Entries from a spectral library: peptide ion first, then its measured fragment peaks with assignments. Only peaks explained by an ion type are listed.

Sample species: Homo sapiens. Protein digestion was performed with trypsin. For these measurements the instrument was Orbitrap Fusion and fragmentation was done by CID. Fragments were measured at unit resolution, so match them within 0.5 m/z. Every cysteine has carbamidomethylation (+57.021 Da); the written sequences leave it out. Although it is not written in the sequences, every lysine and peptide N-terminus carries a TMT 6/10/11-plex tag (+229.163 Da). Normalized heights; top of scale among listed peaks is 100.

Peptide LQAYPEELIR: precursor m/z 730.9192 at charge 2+
{315.32, 15.1%} [a_1]
{343.33, 28.1%} [b_1]
{401.36, 20.3%} [y_3]
{471.46, 32.1%} [b_2]
{514.45, 11.2%} [a_3]
{530.60, 47.5%} [y_4]
{542.37, 36.7%} [b_3]
{688.26, 16.9%} [b_4-17]
{705.53, 100.0%} [b_4]
{722.11, 54.9%} [precursor-18^2+]
{756.40, 43.1%} [y_6]
{919.78, 39.5%} [y_7]
{931.31, 36.8%} [b_6]
{990.70, 54.3%} [y_8]
{1060.46, 42.6%} [b_7]
ID confidence: very strong

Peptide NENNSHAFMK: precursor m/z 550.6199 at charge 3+
{376.32, 23.4%} [y_1]
{431.82, 15.1%} [y_5^2+]
{454.37, 44.1%} [b_6-18^2+]
{463.33, 67.5%} [b_6^2+]
{475.31, 8.1%} [y_6^2+]
{489.85, 8.9%} [b_7-18^2+]
{498.91, 100.0%} [b_7^2+]
{507.30, 56.5%} [y_2]
{508.39, 10.7%} [y_2 isotope]
{532.43, 7.1%} [y_7^2+]
{544.72, 40.9%} [precursor-18^3+]
{572.28, 28.1%} [b_8^2+]
{589.46, 8.8%} [y_8^2+]
{637.75, 11.4%} [b_9^2+]
{654.26, 80.4%} [y_3 or y_9^2+]
{725.34, 56.9%} [y_4]
{726.44, 13.7%} [y_4 isotope]
{788.48, 34.3%} [b_5]
ID confidence: very strong

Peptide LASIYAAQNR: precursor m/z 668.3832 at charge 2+
{315.30, 21.1%} [a_1]
{343.30, 36.8%} [b_1]
{414.27, 23.9%} [b_2]
{488.30, 7.8%} [y_4]
{501.37, 30.2%} [b_3]
{559.37, 14.5%} [y_5]
{586.44, 14.9%} [a_4]
{596.40, 13.7%} [b_4-18]
{659.73, 100.0%} [precursor-18^2+]
{722.33, 36.9%} [y_6]
{749.40, 6.7%} [a_5]
{777.21, 42.1%} [b_5]
{835.34, 20.0%} [y_7]
{848.34, 45.2%} [b_6]
{919.32, 24.6%} [b_7]
{922.55, 59.0%} [y_8]
{993.27, 79.5%} [y_9]
{994.38, 15.7%} [y_9 isotope]
ID confidence: very strong